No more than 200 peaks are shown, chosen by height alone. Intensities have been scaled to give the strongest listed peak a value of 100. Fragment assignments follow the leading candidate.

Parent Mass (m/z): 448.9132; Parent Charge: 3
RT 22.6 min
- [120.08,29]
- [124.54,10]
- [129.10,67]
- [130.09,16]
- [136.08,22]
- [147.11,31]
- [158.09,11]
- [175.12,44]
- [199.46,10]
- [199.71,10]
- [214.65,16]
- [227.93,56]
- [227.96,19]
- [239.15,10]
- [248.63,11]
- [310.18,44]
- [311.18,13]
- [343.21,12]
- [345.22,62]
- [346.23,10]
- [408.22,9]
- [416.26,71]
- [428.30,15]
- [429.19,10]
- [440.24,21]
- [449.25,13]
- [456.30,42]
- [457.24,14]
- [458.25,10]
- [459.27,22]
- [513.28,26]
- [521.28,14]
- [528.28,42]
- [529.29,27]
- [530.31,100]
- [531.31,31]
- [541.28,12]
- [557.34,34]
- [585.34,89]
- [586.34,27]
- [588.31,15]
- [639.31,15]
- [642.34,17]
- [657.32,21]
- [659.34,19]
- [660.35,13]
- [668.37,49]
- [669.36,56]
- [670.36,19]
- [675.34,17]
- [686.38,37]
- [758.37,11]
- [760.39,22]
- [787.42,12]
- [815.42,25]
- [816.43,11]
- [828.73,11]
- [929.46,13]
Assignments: 175.12 = y1 +R | 345.22 = y3 +GL | 416.26 = y4 +A | 530.31 = y5 +N | 659.34 = y6 +E | 760.39 = y7 +T | 343.21 = b3 +VRS | 456.30 = b4 +L | 585.34 = b5 +E | 686.38 = b6 +T | 815.42 = b7 +E | 408.22 = b7²⁺ | 929.46 = b8 +N | 158.09 = y1-NH3 | 513.28 = y5-NH3 | 239.15 = b2-NH3 | 120.08 = b2-NH3²⁺ | 668.37 = b6-H2O | 669.36 = b6-NH3 | 428.30 = a4 | 557.34 = a5 | 346.23 = y3 13C | 531.31 = y5 13C | 586.34 = b5 13C | 660.35 = y6 13C | 670.36 = b6-NH3 13C | 816.43 = b7 13C
Top hit: VRSLETENAGLR
Reliability: 0.99
Formula: C55H97N19O20 | Calculated monoisotopic mass: 1343.7157 Da | Mass error: +1.5 ppm | Explained intensity: 59% | Backbone bonds with an ion: 8 of 11 | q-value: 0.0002 | Precursor neutral mass: 1343.718 Da | Order not shown by the fragments: V1-S3, G10-L11

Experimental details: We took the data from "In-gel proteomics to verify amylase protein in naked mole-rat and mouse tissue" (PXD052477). The study's record names Mus musculus and Heterocephalus glaber. Recorded for this sample: extract: in-gel tryptic digest. Cleaved with trypsin. Spectra were recorded on Orbitrap Exploris 480 using HCD fragmentation.